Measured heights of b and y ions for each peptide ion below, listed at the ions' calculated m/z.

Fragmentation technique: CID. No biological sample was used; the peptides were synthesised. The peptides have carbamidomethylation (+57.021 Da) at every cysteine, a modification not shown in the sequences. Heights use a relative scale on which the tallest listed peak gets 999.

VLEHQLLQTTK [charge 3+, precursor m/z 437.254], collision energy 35
213.160 : 100 "b2"
349.208 : 20 "y3"
352.221 : 20 "y6++"
360.706 : 20 "b6++"
416.250 : 10 "y7++"
417.248 : 40 "b7++"
477.267 : 80 "y4"
479.261 : 10 "b4"
481.277 : 10 "b8++"
484.780 : 40 "y8++"
531.801 : 40 "b9++"
549.301 : 999 "y9++"
590.351 : 60 "y5"
605.843 : 290 "y10++"
703.435 : 20 "y6"
720.404 : 30 "b6"
831.493 : 20 "y7"

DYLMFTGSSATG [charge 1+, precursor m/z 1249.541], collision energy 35
479.210 : 10 "y6"
580.257 : 111 "y7"
670.291 : 50 "b5"
727.326 : 111 "y8"
771.338 : 161 "b6"
828.360 : 111 "b7"
858.366 : 91 "y9"
915.392 : 303 "b8"
971.450 : 61 "y10"
1002.424 : 212 "b9"
1073.461 : 464 "b10"
1174.509 : 999 "b11"

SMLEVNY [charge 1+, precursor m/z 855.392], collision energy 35
296.124 : 50 "y2"
332.164 : 100 "b3"
395.193 : 130 "y3"
461.206 : 320 "b4"
524.235 : 90 "y4"
560.275 : 999 "b5"
637.319 : 170 "y5"
674.318 : 819 "b6"

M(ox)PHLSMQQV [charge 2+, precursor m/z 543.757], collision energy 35
245.095 : 20 "b2"
246.145 : 90 "y2"
357.159 : 60 "b6++"
374.203 : 30 "y3"
382.154 : 10 "b3"
421.713 : 300 "y7++"
470.239 : 20 "y8++"
485.218 : 999 "b8++"
495.238 : 50 "b4"
505.244 : 30 "y4"
582.270 : 50 "b5"
592.276 : 10 "y5"
713.311 : 140 "b6"
841.370 : 320 "b7"
842.419 : 150 "y7"
969.428 : 50 "b8"

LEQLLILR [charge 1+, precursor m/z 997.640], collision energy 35
371.193 : 100 "b3"
401.287 : 30 "y3"
484.277 : 120 "b4"
514.371 : 60 "y4"
597.361 : 270 "b5"
627.455 : 40 "y5"
710.445 : 170 "b6"
755.514 : 999 "y6"
823.529 : 40 "b7"
884.556 : 50 "y7"